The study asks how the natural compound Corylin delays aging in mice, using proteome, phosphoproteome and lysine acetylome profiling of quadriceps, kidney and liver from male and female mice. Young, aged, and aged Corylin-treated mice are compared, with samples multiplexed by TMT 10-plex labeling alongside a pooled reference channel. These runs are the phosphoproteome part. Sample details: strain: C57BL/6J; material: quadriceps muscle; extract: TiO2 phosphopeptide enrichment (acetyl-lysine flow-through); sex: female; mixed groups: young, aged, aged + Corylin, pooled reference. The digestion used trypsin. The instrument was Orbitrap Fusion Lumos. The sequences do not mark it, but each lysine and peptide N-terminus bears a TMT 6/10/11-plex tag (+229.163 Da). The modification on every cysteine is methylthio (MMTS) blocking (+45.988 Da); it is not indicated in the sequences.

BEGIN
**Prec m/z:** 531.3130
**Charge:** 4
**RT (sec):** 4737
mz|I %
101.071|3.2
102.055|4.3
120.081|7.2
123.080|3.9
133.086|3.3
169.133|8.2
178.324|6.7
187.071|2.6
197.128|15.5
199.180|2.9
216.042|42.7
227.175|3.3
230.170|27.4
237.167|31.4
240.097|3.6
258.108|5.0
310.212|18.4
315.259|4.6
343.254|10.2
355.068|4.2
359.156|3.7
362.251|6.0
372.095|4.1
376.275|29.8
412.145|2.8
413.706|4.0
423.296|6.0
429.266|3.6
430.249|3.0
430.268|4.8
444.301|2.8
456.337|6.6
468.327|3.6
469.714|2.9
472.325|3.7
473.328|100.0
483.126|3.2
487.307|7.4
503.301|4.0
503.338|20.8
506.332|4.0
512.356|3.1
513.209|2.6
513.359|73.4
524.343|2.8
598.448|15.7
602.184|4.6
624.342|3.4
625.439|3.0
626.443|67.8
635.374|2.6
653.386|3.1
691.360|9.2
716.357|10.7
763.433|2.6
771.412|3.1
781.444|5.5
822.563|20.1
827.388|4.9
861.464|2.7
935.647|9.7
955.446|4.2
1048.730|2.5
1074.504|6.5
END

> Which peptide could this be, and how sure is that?
ILGIPVIITEQY[+79.9663]PK, very strong

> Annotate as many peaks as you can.
immonium Q 101.071
immonium E 102.055
PV-CO internal 169.133
PV internal 197.128
II-CO internal 199.180
immonium Y(ph) 216.042
II internal 227.175
tag ion 230.170
y2 2+ 237.167
EQ-H2O internal 240.097
EQ internal 258.108
IPV internal 310.212
a1 315.259
b1 343.254
TEQ internal 359.156
QY[+79.9663] internal 372.095
y1 376.275
IPVI internal 423.296
b2 456.337
y2 473.328
b3 513.359
PVIIT internal 524.343
a4 598.448
TEQY[+79.9663] internal 602.184
b4 626.443
PVIITE internal 653.386
y3 716.357
b6 822.563
y4-NH3 827.388
b7 935.647
y5-H2O 955.446
b8 1048.730
y6 1074.504

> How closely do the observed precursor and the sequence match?
That is an error of -1.3 ppm, since the calculated m/z is 531.3137.

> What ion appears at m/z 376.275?
The peak at m/z 376.275 comes from y1, that is, the last residue (K), charge 1+.

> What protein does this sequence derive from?
Isochorismatase domain-containing protein 1 (Isoc1, Q91V64), residues 148 to 161.

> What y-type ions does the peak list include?
y1, y2, y3 and y6.